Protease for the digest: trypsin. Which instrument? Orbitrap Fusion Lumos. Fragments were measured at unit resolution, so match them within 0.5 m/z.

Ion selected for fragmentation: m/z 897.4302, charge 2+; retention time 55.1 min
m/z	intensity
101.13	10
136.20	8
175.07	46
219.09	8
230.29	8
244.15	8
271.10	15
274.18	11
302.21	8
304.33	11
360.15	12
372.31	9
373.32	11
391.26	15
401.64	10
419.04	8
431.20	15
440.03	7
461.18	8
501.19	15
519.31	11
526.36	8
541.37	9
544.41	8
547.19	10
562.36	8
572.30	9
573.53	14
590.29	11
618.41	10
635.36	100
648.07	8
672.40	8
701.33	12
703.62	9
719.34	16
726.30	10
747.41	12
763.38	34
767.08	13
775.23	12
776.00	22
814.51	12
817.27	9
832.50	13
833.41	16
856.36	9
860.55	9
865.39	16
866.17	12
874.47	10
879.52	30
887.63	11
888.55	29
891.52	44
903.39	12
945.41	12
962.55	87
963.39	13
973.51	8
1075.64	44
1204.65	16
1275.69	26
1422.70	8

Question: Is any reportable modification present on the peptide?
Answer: Yes. What should be reported: oxidation on M5.

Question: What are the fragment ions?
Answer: [(175.07, "y1"), (304.33, "y2"), (391.26, "y3"), (635.36, "y5"), (763.38, "y6"), (891.52, "y7"), (962.55, "y8"), (1075.64, "y9"), (1204.65, "y10"), (1275.69, "y11"), (1422.70, "y12"), (271.10, "b3"), (372.31, "b4"), (519.31, "b5"), (590.29, "b6"), (719.34, "b7"), (832.50, "b8"), (903.39, "b9"), (373.32, "y3-H2O"), (618.41, "y5-NH3"), (874.47, "y7-NH3"), (501.19, "b5-H2O"), (572.30, "b6-H2O"), (701.33, "b7-H2O"), (814.51, "b8-H2O"), (562.36, "a6"), (888.55, "precursor-H2O++"), (963.39, "y8 13C")]

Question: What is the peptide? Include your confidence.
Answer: AAQTM(+15.99)AEIAQQPFSER [confident]

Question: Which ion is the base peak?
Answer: m/z 635.36 = y5; the last 5 residues (PFSER), charge 1+.

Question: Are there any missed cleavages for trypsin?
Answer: No missed sites.

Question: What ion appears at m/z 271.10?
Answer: What appears at m/z 271.10 is b3, namely the first 3 residues (AAQ), charge 1+.

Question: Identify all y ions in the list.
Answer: y1, y2, y3, y5, y6, y7, y8, y9, y10, y11 and y12.